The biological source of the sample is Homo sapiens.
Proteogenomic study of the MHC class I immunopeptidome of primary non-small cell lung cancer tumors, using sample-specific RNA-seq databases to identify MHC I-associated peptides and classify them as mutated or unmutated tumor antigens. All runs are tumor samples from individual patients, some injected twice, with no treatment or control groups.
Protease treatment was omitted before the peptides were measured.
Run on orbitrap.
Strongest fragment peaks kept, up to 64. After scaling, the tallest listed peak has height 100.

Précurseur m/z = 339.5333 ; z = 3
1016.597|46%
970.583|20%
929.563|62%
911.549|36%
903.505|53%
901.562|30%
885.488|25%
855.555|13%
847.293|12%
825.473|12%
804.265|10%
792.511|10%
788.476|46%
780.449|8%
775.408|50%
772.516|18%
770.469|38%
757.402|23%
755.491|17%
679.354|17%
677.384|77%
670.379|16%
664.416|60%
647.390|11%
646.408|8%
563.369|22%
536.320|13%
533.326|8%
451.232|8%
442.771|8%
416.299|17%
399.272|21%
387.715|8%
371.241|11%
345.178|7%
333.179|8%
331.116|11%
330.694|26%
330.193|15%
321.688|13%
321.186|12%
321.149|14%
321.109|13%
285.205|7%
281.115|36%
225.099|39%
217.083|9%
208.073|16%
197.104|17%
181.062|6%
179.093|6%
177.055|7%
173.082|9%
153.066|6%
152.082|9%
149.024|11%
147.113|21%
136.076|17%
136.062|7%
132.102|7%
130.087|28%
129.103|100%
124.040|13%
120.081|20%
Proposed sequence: DERSLRKI
Match probability: 60%
Other contenders: DERTVRKI (10%)
Different peptides fit this precursor.
Precursor neutral mass: 1015.578 Da
What each peak is for the leading candidate:
y1+ 132.102
a2+ 217.083
y3-NH3+ 399.272
y3+ 416.299
y7-NH3++ 442.771
y6-NH3+ 755.491
b6+ 757.402
y6+ 772.516
b7+ 885.488
y7+ 901.562